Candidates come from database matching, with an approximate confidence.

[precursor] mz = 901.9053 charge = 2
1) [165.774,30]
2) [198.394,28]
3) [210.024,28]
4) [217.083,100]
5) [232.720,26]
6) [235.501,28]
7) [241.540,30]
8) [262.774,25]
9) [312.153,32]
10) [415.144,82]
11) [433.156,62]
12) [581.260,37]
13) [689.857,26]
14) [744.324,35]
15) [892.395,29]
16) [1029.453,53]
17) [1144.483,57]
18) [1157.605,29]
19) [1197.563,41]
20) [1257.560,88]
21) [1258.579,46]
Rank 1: TDSEILDGLDYSEMSK (confidence 0.90)
Molecular formula: C75H119N17O32S
Theoretical neutral mass: 1801.7928 Da
Mass error: +1.8 ppm
Explained intensity: 56%
Observed mass: 1801.796 Da
Order not shown by the fragments: T1-D2, S3-E4, G8-D10, S12-K16
Interpreted peaks: b2 (217.083), b4-H2O (415.144), b4 (433.156), y5 (581.260), y6 (744.324), y9 (1029.453), y10 (1144.483), y11 (1257.560)

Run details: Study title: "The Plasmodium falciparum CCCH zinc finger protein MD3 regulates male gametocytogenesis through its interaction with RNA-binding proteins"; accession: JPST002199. Sample details: organism: Plasmodium falciparum. Enzyme: trypsin. The experiment used HCD for fragmentation.